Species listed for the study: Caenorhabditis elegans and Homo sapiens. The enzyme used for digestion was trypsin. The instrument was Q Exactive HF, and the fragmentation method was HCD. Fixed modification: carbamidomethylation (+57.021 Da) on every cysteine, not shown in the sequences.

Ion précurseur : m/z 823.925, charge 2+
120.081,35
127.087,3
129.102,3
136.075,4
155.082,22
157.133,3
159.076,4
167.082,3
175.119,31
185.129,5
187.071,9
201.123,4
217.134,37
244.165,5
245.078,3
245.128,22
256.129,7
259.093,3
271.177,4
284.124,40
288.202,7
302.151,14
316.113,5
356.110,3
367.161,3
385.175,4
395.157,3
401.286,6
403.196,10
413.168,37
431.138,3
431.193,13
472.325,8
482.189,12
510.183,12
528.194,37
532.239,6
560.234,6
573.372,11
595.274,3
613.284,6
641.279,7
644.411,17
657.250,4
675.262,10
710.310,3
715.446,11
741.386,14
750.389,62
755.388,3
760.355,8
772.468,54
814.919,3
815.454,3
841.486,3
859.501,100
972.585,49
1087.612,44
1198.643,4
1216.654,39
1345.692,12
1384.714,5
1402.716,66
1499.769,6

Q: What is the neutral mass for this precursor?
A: The m/z less the proton mass (1.00728), all multiplied by 2, is 1645.835 Da.

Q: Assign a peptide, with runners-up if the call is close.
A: FPGEEDLSGAATALLR, high, 99%

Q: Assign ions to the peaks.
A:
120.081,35 immonium F
127.087,3 int(PG-CO)
129.102,3 ?
136.075,4 ?
155.082,22 int(PG)
157.133,3 int(AL-CO)
159.076,4 int(GE-CO)
167.082,3 ?
175.119,31 y1
185.129,5 int(AL)
187.071,9 int(GE)
201.123,4 int(LS)
217.134,37 a2
244.165,5 ?
245.078,3 int(ED)
245.128,22 b2
256.129,7 ?
259.093,3 int(EE)
271.177,4 y2-NH3
284.124,40 int(PGE)
288.202,7 y2
302.151,14 b3
316.113,5 int(GEE)
356.110,3 ?
367.161,3 ?
385.175,4 ?
395.157,3 ?
401.286,6 y3
403.196,10 a4
413.168,37 int(PGEE)
431.138,3 int(GEED)
431.193,13 b4
472.325,8 y4
482.189,12 ?
510.183,12 ?
528.194,37 int(PGEED)
532.239,6 a5
560.234,6 b5
573.372,11 y5
595.274,3 ?
613.284,6 ?
641.279,7 int(PGEEDL)
644.411,17 y6
657.250,4 b6-H2O
675.262,10 b6
710.310,3 ?
715.446,11 y7
741.386,14 y15-H2O++
750.389,62 y15++
755.388,3 ?
760.355,8 ?
772.468,54 y8
814.919,3 p-H2O++
815.454,3 ?
841.486,3 y9-H2O
859.501,100 y9
972.585,49 y10
1087.612,44 y11
1198.643,4 y12-H2O
1216.654,39 y12
1345.692,12 y13
1384.714,5 y14-H2O
1402.716,66 y14
1499.769,6 y15

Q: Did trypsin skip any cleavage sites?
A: The peptide contains none.